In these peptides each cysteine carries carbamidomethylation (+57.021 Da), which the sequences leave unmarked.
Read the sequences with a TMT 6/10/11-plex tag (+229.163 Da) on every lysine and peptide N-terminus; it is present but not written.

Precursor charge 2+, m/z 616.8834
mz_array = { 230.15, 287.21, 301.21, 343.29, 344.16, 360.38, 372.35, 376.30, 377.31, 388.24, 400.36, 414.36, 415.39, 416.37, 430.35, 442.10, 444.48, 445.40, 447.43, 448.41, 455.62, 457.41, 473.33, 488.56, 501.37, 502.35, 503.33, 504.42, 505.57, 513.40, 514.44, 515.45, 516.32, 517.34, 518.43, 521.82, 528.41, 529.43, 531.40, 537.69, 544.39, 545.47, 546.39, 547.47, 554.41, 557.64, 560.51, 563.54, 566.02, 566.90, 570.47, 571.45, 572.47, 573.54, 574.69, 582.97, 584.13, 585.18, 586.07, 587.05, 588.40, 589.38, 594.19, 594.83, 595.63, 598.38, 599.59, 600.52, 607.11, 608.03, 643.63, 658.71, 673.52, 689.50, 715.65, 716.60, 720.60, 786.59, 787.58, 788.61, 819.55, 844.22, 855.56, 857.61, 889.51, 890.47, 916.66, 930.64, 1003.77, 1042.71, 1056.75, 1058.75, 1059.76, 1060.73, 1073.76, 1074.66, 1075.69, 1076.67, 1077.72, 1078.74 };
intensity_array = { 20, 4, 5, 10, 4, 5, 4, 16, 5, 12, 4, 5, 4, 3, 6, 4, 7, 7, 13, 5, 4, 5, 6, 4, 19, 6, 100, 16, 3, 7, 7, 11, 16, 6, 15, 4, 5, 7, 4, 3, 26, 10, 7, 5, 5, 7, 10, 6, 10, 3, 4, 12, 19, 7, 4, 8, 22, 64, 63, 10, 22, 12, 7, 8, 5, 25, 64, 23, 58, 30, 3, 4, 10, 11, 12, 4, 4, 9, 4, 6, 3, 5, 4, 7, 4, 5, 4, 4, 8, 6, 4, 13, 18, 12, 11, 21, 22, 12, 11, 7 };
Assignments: 544.39: b3; 376.30: y1; 516.32: a3; 447.43: y2; 689.50: y4; 545.47: b3 isotope; 560.51: y3; 673.52: b4; 786.59: b5; 857.61: b6; 445.40: b2; 788.61: y5; 430.35: y2-17; 377.31: y1 isotope; 448.41: y2 isotope; 916.66: y6; 787.58: b5 isotope
Best match: SQVELAK (prob. 0.90)
PTMs: only the fixed ones
Formula: C49[13C]8H99N11[15N]2O16
Calculated monoisotopic mass: 1231.7542 Da
Precursor mass error: -1.6 ppm
Precursor neutral mass: 1231.752 Da
Order taken from the database: none

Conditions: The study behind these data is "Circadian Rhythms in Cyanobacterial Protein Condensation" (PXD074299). organism=Synechococcus elongatus PCC 7942 = FACHB-805. Conditions of this sample: strain: PCC 7942; time: dusk; extract: insoluble pellet fraction. The digestion used trypsin. Spectra were acquired by CID fragmentation; the instrument was Orbitrap Fusion Lumos. Fragment masses are of low resolution, good to about 0.5 m/z.